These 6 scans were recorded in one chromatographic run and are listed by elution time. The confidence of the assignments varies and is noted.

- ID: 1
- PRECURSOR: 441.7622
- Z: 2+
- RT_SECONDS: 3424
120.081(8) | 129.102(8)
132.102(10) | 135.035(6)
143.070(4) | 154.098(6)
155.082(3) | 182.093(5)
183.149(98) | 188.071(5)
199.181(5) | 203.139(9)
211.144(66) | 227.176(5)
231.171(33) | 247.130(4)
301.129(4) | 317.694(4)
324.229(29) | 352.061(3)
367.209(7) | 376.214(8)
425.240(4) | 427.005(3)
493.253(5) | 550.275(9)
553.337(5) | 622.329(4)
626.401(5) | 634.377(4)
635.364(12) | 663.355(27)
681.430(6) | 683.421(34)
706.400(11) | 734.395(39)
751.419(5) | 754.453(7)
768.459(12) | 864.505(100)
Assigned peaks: y1 +L 132.102, y2 +A 203.139, y6 626.401, y7 +G 683.421, y8 +A 754.453, b8 751.419, b8 2+ 376.214, b2-H2O 182.093, b5-NH3 493.253, b5-NH3 2+ 247.130, b6-NH3 550.275, b7-NH3 663.355, b8-NH3 734.395, b8-H2O 2+ 367.209
First choice: QAGPRGLAL (prob. 95%)

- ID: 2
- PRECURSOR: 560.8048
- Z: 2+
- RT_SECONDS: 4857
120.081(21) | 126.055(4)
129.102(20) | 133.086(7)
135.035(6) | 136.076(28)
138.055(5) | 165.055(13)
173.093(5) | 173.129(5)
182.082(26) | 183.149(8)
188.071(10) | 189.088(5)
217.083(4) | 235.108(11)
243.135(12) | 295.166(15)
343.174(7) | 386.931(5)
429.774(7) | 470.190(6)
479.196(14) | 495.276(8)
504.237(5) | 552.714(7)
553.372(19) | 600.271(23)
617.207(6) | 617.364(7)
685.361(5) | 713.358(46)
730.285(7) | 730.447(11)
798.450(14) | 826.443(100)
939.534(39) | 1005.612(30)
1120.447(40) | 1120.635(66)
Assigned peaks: y1 +Y 182.082, y2 +L 295.166, b3 +RAD 343.174, b5 +QE 600.271, b6 +L 713.358, b7 +L 826.443, b8 +L 939.534, a6 685.361, a7 798.450, internal-EL 243.135, immonium Y 136.076
First choice: RADQELLLY (prob. 95%)

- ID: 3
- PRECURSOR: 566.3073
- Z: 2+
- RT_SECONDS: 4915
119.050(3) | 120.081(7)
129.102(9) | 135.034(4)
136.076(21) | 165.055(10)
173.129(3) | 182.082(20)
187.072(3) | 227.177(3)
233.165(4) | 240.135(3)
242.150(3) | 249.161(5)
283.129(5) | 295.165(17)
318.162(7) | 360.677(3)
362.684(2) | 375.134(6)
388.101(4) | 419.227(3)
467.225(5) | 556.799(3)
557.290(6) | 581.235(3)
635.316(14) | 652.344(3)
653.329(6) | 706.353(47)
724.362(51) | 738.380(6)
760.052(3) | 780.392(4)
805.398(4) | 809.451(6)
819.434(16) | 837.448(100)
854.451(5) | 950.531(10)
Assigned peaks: y1 +Y 182.082, y2 +L 295.165, b4 467.225, b6 +VS 653.329, b7 +A 724.362, b7 2+ 362.684, b8 +L 837.448, b8 2+ 419.227, b9 +L 950.531, b6-H2O 635.316, b6-H2O 2+ 318.162, b7-H2O 706.353, b8-H2O 819.434, a8 809.451, internal-LL 227.177, immonium Y 136.076
First choice: HTEVVSALLY (prob. 95%)

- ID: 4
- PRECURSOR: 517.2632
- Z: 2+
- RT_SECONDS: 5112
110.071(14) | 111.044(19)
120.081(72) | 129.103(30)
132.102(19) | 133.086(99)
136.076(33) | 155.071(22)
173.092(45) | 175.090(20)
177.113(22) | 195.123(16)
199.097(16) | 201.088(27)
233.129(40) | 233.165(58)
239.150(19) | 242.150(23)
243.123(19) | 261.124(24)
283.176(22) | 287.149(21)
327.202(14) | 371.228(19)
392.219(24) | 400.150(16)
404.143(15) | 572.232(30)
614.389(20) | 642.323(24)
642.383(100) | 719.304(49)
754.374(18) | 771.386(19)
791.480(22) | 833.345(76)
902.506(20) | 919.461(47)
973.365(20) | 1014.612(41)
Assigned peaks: none
First choice: no reliable match

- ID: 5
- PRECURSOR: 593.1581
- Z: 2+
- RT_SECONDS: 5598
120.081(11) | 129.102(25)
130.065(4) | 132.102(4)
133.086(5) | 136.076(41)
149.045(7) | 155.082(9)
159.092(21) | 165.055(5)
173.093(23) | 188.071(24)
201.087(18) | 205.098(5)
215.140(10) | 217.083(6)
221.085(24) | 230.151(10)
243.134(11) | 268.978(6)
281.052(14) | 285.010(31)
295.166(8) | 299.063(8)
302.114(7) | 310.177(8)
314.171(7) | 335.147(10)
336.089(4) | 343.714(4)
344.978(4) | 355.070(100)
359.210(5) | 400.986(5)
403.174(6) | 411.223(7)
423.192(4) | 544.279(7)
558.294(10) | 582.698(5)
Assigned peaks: none
First choice: unidentified

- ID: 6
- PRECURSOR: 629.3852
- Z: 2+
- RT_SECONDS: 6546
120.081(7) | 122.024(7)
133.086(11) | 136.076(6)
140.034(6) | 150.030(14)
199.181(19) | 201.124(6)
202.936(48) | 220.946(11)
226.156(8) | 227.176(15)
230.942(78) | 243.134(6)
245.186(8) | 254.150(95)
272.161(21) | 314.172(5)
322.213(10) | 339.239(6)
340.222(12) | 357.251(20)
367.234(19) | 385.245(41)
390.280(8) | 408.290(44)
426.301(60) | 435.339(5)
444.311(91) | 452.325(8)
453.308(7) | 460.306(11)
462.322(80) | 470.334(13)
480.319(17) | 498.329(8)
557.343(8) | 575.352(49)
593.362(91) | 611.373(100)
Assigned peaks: none
First choice: not identified

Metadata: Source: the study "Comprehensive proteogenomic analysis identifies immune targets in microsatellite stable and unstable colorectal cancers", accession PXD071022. organism=Homo sapiens. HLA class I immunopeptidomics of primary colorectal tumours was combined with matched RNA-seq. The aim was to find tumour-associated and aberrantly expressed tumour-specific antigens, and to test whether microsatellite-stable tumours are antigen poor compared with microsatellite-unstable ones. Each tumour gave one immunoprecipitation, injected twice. Conditions of this sample: material: primary tumor tissue (colon); clinical group: colorectal signet ring cell carcinoma; extract: HLA class I peptides (W6/32 immunoprecipitation). The peptides under study were measured in the absence of a protease digestion step. The measurements were made on Orbitrap Ascend.